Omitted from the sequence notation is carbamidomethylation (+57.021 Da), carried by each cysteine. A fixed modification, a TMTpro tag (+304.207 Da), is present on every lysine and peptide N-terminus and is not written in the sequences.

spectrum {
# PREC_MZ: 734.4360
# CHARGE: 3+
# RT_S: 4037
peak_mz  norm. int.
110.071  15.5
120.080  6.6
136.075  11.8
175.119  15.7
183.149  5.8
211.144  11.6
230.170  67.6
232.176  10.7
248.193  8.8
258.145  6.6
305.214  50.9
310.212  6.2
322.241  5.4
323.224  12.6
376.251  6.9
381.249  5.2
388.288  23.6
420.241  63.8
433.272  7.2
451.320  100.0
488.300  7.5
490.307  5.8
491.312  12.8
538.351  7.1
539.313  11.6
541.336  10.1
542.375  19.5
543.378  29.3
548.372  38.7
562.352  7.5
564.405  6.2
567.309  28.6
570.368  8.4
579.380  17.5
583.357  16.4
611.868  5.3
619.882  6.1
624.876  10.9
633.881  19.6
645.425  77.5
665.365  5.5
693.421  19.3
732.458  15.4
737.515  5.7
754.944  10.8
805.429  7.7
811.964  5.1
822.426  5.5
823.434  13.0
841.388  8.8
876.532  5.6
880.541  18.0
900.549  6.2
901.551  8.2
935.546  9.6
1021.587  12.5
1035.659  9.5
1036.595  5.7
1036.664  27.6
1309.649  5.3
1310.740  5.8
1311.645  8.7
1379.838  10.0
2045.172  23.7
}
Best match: KALDETLENQK
Certainty: very high
PTMs: only the fixed ones
Mass error: -1.0 ppm
Explained intensity: 30%
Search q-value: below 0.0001
Protein: Utrophin (Utrn, E9Q6R7)
Location: 951-961
Observed mass: 2200.286 Da
Peaks accounted for:
mz,ion
305.21,cleaved tag
451.32,y1
562.35,y2-NH3
579.38,y2
583.36,b5^2
624.88,b6-H2O^2
633.88,b6^2
693.42,y3
737.52,b1
754.94,b8^2
811.96,b9^2
935.55,y5
1036.60,y6
1036.66,b4
1379.84,b7
Probably mixed in: DFPASPPK, 2+, precursor 733.93. Ions: y2 548.37, b2 567.31, y3 645.43, y4 732.46, b5 822.43, y6 900.55

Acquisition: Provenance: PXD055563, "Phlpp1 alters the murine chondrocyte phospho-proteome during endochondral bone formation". This one is from Mus musculus. The peptides result from digestion with trypsin. Spectra were acquired on Orbitrap Fusion Lumos.